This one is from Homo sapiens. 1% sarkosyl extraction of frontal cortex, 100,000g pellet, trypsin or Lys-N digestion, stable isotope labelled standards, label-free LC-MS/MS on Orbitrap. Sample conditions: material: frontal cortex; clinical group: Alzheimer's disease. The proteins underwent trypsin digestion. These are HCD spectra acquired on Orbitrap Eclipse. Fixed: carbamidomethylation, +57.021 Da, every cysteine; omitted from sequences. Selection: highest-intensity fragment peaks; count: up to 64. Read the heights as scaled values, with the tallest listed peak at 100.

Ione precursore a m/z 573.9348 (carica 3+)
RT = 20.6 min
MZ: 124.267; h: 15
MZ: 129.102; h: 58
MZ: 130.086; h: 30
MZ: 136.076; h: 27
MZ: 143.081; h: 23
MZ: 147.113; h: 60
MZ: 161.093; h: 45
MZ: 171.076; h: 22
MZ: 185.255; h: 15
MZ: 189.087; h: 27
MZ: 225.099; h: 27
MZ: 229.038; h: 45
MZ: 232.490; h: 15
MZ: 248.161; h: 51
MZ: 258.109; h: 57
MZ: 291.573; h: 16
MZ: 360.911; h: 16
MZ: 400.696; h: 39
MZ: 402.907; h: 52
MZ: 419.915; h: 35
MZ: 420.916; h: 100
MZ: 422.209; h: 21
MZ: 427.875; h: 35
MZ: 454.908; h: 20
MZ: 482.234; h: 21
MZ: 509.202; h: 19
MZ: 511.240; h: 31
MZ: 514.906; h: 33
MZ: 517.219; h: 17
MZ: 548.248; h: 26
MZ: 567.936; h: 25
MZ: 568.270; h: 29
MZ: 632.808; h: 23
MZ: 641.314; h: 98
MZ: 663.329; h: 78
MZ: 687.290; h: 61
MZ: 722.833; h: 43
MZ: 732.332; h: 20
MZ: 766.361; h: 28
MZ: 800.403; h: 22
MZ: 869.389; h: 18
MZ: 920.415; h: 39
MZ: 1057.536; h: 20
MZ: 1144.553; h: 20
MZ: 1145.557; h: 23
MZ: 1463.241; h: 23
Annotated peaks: 147.113 y1, 248.161 y2, 663.329 y7, 800.403 y8, 400.696 y8++, 1057.536 y11, 1144.553 y12, 641.314 y13++, 722.833 y14++, 482.234 y14+++, 766.361 y15++, 511.240 y15+++, 189.087 b2, 920.415 b9, 687.290 b14++, 129.102 y1-H2O, 130.086 y1-NH3, 632.808 y13-NH3++, 171.076 b2-H2O, 258.109 b3-H2O, 161.093 a2, 567.936 precursor-H2O+++, 568.270 precursor-NH3+++, 225.099 int(HS), 136.076 immonium Y, 1145.557 y12 isotope
Assignment: STSYHSSGLHSGDGVTK [confident]
Explained intensity: 64%
Protein's organism: Homo sapiens
Specificity: one end was not made by the enzyme
Order taken from the database: S1-T2, S7-L9, S11-G14